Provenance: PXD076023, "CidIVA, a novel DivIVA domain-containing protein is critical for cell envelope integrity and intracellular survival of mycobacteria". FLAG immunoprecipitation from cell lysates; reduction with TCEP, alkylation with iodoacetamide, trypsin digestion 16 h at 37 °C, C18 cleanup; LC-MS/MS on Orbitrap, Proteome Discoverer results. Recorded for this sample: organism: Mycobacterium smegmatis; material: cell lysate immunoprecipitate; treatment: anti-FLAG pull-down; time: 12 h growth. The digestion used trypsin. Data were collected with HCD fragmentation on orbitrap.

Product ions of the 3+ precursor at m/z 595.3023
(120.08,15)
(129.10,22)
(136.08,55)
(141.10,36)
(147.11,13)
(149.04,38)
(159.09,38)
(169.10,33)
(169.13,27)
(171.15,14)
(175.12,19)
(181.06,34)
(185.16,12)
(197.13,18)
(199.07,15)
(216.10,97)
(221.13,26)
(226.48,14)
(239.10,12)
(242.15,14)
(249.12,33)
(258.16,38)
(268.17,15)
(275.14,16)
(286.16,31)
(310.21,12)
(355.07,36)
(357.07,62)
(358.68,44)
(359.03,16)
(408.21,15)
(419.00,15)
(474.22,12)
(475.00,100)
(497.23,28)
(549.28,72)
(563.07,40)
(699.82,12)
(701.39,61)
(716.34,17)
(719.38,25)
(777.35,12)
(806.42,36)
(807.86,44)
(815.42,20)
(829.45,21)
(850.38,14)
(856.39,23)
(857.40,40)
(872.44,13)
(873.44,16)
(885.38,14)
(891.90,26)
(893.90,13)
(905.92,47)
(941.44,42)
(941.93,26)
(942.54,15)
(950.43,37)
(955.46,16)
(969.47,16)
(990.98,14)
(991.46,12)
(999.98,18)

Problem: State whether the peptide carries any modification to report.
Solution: No, nothing to report.

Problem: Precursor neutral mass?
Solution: Evaluating 3 × (m/z − 1.00728) gives 1782.885 Da.

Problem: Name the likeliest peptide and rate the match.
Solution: AHQHLEVYSGLPNYR [99%]

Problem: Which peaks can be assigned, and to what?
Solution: {"Y immonium": 136.08, "y1": 175.12, "y4^2": 275.14, "b6^2": 358.68, "b7^2": 408.21, "b4": 474.22, "y4": 549.28, "b6": 716.34, "y6": 719.38, "y7": 806.42, "b7": 815.42, "y8": 969.47}

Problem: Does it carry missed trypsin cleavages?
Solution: No missed cleavages.

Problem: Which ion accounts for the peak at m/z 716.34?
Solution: The peak at m/z 716.34 is the ion b6, which here means the first 6 residues (AHQHLE), charge 1+.

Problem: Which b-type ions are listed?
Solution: b4, b6 and b7.